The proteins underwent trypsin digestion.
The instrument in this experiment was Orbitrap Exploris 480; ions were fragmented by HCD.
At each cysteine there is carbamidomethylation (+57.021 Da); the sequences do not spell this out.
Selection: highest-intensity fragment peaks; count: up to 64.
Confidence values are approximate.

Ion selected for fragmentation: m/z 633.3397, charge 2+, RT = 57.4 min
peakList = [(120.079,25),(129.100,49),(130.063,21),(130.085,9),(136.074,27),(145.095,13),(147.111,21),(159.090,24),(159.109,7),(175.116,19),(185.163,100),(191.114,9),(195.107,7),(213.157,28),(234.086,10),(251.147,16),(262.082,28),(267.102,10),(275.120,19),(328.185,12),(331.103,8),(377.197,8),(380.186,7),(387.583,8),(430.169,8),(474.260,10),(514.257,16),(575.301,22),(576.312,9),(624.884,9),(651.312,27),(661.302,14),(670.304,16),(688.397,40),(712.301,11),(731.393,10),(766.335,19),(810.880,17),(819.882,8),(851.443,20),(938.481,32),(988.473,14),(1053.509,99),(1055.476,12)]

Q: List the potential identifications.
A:
- LVDSYLTEVAR, 99%

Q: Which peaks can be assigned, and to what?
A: 175.116 = y1 | 474.260 = y4 | 575.301 = y5 | 688.397 = y6 | 851.443 = y7 | 938.481 = y8 | 1053.509 = y9 | 213.157 = b2 | 328.185 = b3 | 185.163 = a2 | 136.074 = imm Y